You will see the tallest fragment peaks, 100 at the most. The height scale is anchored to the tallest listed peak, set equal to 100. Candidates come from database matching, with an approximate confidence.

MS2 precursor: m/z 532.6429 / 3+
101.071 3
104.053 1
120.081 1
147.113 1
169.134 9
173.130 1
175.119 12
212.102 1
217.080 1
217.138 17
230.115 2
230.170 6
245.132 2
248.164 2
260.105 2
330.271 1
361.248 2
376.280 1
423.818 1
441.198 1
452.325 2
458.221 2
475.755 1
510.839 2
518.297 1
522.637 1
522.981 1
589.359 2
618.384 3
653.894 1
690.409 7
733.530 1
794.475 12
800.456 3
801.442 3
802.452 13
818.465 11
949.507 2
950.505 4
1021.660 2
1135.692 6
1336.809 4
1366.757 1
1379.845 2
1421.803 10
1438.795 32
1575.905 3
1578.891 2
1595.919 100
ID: SEK[+229.1629]LDFK[+229.1629]DR (fairly confident)
Modifications: a TMT 6/10/11-plex tag on K3 and a TMT 6/10/11-plex tag on K7 | Calculated monoisotopic mass: 1594.9085 Da | Matched intensity: 52% | Backbone bonds with an ion: 4 of 8 | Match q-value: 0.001 | Protein match: Microtubule-associated protein tau (Mapt, P10637) | Precursor neutral mass: 1594.907 Da
Peaks accounted for:
120.081	imm F
175.119	y1
217.080	b2
230.170	whole tag
653.894	b7(2+)
794.475	y4
802.452	b5
1379.845	y7
1421.803	b8
1595.919	precursor

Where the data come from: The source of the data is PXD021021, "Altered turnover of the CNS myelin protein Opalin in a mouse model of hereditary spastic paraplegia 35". The sample was obtained from Mus musculus. Conditions of this sample: material: brain myelin; mixed conditions: wild type and FA2H knockout at 6, 13 and 17 months. Proteins were cut into peptides with trypsin. Instrument used: LTQ Orbitrap Velos. Processing: isotope clusters collapsed and converted to charge 1; other peaks left as measured.